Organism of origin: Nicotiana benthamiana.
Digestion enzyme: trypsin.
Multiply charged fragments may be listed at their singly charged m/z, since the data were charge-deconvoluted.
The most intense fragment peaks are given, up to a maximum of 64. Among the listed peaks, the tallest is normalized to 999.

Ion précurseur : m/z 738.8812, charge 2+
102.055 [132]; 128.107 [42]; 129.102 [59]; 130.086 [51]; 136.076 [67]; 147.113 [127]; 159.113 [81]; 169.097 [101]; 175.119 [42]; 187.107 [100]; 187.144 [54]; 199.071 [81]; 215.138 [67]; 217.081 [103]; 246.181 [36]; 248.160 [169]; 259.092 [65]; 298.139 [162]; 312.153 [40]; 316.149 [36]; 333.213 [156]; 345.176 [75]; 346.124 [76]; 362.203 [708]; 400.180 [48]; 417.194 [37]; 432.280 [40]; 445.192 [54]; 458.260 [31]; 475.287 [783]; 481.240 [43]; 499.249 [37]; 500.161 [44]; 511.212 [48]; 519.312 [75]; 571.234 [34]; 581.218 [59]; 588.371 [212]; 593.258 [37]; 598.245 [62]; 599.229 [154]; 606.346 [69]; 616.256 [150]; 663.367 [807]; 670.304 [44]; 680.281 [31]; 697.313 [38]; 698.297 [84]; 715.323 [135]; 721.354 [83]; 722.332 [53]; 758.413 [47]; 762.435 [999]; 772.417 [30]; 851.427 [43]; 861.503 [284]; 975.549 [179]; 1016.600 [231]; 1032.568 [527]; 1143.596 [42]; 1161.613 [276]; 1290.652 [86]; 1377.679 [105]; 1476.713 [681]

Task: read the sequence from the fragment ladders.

The precursor's neutral mass is 1475.748 Da, given m/z 738.8812 and charge 2+.

Reading from the C-terminal end, the y series starts at water plus a proton (19.018):
y1 147.113: +128.095 = K
y2 246.181: +99.068 = V
y3 333.213: +87.032 = S
y4 432.280: +99.067 = V
y5 519.312: +87.032 = S
y6 606.346: +87.034 = S
y7 663.367: +57.021 = G
y8 762.435: +99.068 = V
y9 861.503: +99.068 = V
y10 975.549: +114.046 = N
y11 1032.568: +57.019 = G
y12 1161.613: +129.045 = E
y13 1290.652: +129.039 = E
y14 1377.679: +87.027 = S
From the end of the y ladder to the whole peptide (MH+): 99.08 = V

b series, read from the N-terminus, beginning at a proton (1.007):
b2 187.107: +186.100 = tentatively S + V, order unknown
b3 316.149: +129.042 = E
b4 445.192: +129.043 = E
b6 616.256: +171.064 = tentatively G + N, order unknown
b7 715.323: +99.067 = V

We match the spectrum to VSEEGNVVGSSVSVK, calculated mass 1475.747 Da.

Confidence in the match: very strong
Interpreted peaks: 762.435 -> y8; 663.367 -> y7; 1032.568 -> y11; 861.503 -> y9; 1161.613 -> y12; 975.549 -> y10; 298.139 -> b3-H2O; 333.213 -> y3; 599.229 -> b6-NH3; 616.256 -> b6; 715.323 -> b7; 102.055 -> imm(E); 147.113 -> y1; 1377.679 -> y14; 217.081 -> int SE; 169.097 -> b2-H2O; 187.107 -> b2; 1290.652 -> y13; 698.297 -> b7-NH3; 159.113 -> a2; 199.071 -> int SE-H2O; 346.124 -> int SEE; 519.312 -> y5; 606.346 -> y6; 259.092 -> int EE; 598.245 -> b6-H2O; 129.102 -> y1-H2O; 445.192 -> b4; 130.086 -> y1-NH3; 400.180 -> int EGNV; 1143.596 -> y12-H2O; 432.280 -> y4; 697.313 -> b7-H2O; 316.149 -> b3; 246.181 -> y2